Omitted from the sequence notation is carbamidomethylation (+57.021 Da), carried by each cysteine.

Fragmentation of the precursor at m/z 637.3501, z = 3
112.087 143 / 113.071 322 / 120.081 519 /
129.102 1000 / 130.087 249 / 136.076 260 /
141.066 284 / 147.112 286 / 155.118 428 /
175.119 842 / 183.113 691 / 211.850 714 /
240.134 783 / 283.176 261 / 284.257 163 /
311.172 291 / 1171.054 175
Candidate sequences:
* [+26.0157]-VGGANYQVPVEVRPSRR, toss-up
Measured neutral mass: 1909.028 Da
Explained peaks:
175.119  y1
183.113  b2
240.134  b3
311.172  b4
155.118  a2
283.176  a4
112.087  imm(R-NH3)
136.076  imm(Y)

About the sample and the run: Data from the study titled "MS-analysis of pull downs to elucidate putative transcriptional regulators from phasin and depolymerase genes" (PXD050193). Source species: Cupriavidus necator H16. Sample conditions: strain: Re2058/pCB113 (derived from H16); material: promoter pull-down eluate from crude protein extract; medium: mineral salts medium with canola oil and urea; treatment: promoter DNA pull-down. Proteins were cut into peptides with trypsin. Spectra from Q Exactive HF. Fragment m/z values are singly charged equivalents where a charge could be assigned, and as recorded otherwise.